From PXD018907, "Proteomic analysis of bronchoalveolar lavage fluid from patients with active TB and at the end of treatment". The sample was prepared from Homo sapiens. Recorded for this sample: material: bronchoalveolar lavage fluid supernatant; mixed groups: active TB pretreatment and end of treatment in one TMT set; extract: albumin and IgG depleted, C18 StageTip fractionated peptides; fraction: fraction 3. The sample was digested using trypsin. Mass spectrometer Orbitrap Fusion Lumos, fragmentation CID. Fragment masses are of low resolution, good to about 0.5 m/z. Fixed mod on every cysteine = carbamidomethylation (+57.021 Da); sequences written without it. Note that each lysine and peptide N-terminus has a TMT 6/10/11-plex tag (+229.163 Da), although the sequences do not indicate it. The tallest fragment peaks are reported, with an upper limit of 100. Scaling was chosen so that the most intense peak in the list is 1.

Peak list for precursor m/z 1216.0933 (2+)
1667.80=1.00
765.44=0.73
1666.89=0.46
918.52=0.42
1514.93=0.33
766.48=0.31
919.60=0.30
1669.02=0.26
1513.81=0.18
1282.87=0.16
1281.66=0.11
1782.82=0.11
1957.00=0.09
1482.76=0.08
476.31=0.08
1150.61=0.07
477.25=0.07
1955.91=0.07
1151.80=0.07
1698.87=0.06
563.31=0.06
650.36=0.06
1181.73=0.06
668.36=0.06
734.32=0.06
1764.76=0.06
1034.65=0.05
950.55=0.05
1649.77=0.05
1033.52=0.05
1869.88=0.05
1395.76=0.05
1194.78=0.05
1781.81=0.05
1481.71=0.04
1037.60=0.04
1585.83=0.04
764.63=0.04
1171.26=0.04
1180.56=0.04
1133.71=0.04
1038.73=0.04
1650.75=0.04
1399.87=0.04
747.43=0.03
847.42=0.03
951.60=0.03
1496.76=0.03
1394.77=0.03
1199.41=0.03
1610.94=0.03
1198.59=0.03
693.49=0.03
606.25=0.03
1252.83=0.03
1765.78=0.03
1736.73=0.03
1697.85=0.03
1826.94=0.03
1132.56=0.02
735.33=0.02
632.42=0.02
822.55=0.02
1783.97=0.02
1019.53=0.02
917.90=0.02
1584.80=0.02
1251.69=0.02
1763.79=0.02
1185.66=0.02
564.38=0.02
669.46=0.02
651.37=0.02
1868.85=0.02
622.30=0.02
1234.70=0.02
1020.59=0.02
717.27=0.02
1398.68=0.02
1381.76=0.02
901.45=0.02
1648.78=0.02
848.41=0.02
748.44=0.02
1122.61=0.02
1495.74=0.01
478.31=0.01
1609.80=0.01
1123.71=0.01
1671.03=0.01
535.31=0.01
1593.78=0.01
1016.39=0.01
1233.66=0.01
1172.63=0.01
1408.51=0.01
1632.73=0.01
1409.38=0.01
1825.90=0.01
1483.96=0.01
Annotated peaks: y4 (477.25), y5 (606.25), y6 (734.32), y7 (847.42), y8 (918.52), y9 (1033.52), y10 (1180.56), y11 (1281.66), y12 (1394.77), y13 (1481.71), y15 (1666.89), y16 (1781.81), y18 (1955.91), b2 (476.31), b3 (563.31), b4 (650.36), b5 (765.44), b6 (822.55), b7 (950.55), b8 (1037.60), b9 (1150.61), b10 (1251.69), b12 (1513.81), b13 (1584.80), b14 (1697.85), b15 (1825.90), y15-H2O (1648.78), y15-NH3 (1649.77), y16-H2O (1763.79), y16-NH3 (1764.76), b4-H2O (632.42), b5-H2O (747.43), b8-H2O (1019.53), b9-H2O (1132.56), b9-NH3 (1133.71), b10-H2O (1233.66), b11-NH3 (1381.76), b12-H2O (1495.74), b12-NH3 (1496.76), y4 isotope (478.31), b3 isotope (564.38), b4 isotope (651.37), y6 isotope (735.33), b5 isotope (766.48), y7 isotope (848.41), y8 isotope (919.60), b7 isotope (951.60), b8 isotope (1038.73), y15-NH3 isotope (1650.75), y16-NH3 isotope (1765.78), y18 isotope (1957.00)
Suggested sequence: VFSSN(deam)GQSITFDAIQEACAR (very high)
PTMs: deamidation on N5
Chemical formula: C101[13C]4H164N27[15N]O36S
Theoretical neutral mass: 2430.1688 Da
Bonds covered: 15 of 19
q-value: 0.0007